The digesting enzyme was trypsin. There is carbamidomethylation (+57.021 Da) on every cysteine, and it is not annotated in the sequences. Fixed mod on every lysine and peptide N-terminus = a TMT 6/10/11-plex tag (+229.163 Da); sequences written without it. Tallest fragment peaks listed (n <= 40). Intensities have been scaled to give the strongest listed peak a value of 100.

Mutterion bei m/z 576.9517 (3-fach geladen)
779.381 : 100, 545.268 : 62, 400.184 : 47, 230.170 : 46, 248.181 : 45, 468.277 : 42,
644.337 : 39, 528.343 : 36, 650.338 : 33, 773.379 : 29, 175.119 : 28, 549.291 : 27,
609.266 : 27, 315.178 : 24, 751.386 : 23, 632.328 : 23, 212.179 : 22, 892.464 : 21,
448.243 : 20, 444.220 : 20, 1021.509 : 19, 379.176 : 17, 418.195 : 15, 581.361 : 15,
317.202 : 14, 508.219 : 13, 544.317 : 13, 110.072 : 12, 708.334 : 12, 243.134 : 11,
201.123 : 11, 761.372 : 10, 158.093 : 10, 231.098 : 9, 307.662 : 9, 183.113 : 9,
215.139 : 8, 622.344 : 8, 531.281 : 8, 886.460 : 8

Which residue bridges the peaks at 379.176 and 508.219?
A residue mass of 129.043, that of glutamate (E), matches the observed gap of 129.043.

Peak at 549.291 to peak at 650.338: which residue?
Gap 101.047: threonine (T), residue mass 101.048.

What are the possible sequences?
SMTTELEVTEGM[Oxidation]R
Probability: 0.99

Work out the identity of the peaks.
y1-NH3	158.093
y1	175.119
internal VT-H2O	183.113
internal VT	201.123
internal EL-CO	215.139
tag ion	230.170
internal TE	231.098
internal EL	243.134
y3-CH4SO	315.178
b1	317.202
y3	379.176
y4-CH4SO	444.220
b2	448.243
y4	508.219
b3-H2O	531.281
y5-CH4SO	545.268
b3	549.291
y5	609.266
a4	622.344
b4-H2O	632.328
y6-CH4SO	644.337
b4	650.338
y6	708.334
a5	751.386
b5-H2O	761.372
y7-CH4SO	773.379
b5	779.381
y8-CH4SO	886.460
b6	892.464
b7	1021.509

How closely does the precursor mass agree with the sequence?
The m/z calculates to 576.9497, so the error is +3.5 ppm.

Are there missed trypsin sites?
None.